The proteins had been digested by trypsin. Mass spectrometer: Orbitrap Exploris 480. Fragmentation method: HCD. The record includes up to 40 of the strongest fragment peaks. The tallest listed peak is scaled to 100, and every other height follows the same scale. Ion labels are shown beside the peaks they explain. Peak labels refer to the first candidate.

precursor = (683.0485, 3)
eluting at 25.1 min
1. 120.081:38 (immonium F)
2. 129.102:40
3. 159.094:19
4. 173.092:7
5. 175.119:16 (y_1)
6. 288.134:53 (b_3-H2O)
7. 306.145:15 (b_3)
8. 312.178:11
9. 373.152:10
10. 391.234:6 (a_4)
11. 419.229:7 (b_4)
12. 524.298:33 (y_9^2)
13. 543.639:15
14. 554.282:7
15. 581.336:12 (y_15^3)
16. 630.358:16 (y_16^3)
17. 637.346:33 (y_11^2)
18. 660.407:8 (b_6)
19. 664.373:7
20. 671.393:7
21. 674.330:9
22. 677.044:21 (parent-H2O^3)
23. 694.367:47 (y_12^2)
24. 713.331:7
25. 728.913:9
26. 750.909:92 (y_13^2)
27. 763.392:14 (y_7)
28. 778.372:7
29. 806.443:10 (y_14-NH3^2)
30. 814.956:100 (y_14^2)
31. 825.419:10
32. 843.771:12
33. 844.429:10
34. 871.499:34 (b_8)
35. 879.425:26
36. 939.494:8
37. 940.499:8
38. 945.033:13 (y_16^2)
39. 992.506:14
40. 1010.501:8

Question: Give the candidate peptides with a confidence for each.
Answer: GTFIKLNPEKRPGCFLAR
Reliability: high
Alternatives: -